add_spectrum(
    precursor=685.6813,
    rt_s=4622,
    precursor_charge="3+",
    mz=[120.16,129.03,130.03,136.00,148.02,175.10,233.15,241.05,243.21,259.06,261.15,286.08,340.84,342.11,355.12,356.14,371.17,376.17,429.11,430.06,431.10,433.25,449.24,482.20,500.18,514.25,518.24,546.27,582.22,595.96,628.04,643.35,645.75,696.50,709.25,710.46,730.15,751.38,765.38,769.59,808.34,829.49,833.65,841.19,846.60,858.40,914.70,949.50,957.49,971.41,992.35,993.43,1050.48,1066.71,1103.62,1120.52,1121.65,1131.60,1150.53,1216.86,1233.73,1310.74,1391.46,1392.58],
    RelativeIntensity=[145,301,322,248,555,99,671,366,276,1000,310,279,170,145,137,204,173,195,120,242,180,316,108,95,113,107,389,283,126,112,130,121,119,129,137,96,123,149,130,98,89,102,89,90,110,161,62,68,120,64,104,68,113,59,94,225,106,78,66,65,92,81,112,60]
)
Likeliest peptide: FLDGIYVSEKGTVQQLEE
Certainty: 99%
Modified residues: none; Chemical formula: C92H143N21O32; Precursor error: +0.6 ppm; Bond coverage: 10 of 17; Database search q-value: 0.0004; Order taken from the database: F1-L2, S8-T12, V13-Q14, L16-E17
Matched peaks: 259.06 [y2-H2O], 233.15 [a2], 148.02 [y1], 518.24 [y4], 130.03 [y1-H2O], 433.25 [b4], 261.15 [b2], 546.27 [b5], 243.21 [b2-H2O], 136.00 [imm(Y)], 376.17 [b3], 120.16 [imm(F)], 355.12 [b6++], 709.25 [b6], 696.50 [b13-H2O++], 500.18 [y4-H2O], 769.59 [b14++], 833.65 [b15++], 808.34 [b7], 1310.74 [b12]

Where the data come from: The sample originates from Xenopus laevis. The sample: material: egg extract; extract: biotinylated H3.3 N-terminal tail peptide pull-down, streptavidin beads. Proteins were proteolysed with trypsin. Fragment spectra were generated by HCD and measured on Orbitrap Fusion. Expect fragment mass errors of up to 0.5 m/z.